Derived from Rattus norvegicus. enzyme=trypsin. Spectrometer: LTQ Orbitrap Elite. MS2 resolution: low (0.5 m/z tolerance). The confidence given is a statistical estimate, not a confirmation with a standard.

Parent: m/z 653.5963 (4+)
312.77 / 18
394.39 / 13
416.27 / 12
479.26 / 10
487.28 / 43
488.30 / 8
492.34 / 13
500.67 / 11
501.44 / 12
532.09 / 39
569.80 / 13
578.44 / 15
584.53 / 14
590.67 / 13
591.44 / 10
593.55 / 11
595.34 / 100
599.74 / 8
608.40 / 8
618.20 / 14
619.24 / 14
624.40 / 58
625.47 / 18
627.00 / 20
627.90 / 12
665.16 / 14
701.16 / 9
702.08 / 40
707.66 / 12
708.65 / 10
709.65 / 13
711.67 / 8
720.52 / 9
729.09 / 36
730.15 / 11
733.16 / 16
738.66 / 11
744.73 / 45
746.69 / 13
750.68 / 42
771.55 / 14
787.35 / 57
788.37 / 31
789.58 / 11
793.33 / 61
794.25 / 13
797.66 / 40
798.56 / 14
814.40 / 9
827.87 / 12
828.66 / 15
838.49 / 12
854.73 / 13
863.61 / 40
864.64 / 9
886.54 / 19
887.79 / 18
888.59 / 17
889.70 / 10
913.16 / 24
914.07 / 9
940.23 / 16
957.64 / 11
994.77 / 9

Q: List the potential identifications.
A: SFKEQLTALHEEGALAVYHAQLR, high, 99%

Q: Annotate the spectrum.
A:
793.33 y21+++
624.40 y5+
787.35 y6+
487.28 y4+
750.68 y20+++
797.66 y14++
863.61 b16++
532.09 y14+++
729.09 y13++
788.37 y6+ isotope
913.16 b17++
886.54 y7+
625.47 y5+ isotope
940.23 y17++
578.44 b10++
771.55 b14++
492.34 b4+
827.87 b15++
416.27 y3+
707.66 b12++ or y19+++
957.64 y8+
994.77 b18++
599.74 y11++
488.30 y4+ isotope